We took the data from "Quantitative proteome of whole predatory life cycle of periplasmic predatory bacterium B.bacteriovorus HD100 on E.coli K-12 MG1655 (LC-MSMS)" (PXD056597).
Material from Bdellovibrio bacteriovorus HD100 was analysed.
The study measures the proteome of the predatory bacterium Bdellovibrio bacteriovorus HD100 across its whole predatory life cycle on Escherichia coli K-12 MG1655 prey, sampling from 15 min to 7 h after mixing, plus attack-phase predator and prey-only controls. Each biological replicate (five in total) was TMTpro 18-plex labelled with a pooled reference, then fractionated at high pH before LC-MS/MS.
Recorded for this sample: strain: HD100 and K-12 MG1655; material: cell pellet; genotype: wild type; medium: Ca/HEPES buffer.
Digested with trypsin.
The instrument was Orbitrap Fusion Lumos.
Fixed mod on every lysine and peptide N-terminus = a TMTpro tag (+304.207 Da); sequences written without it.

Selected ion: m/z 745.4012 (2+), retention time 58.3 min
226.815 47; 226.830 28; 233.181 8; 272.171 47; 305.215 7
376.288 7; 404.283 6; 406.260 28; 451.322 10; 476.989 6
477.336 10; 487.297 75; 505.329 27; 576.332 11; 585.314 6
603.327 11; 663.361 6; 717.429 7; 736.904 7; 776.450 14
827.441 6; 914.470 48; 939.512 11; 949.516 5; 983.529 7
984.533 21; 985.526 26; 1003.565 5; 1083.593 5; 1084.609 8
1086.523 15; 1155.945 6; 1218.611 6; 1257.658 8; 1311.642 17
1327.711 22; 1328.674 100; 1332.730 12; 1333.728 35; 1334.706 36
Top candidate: VGDSIYYVNR
Match confidence: secure
Could also be: none close
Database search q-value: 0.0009
Protein: Uncharacterized protein (Bd1743, Q6MM95)
Protein's organism: Bdellovibrio bacteriovorus
Measured neutral mass: 1488.788 Da
Assigned peaks: 305.22 whole tag, 376.29 a1, 404.28 b1, 576.33 b3, 663.36 b4, 776.45 b5, 827.44 y6, 914.47 y7, 939.51 b6, 1086.52 y9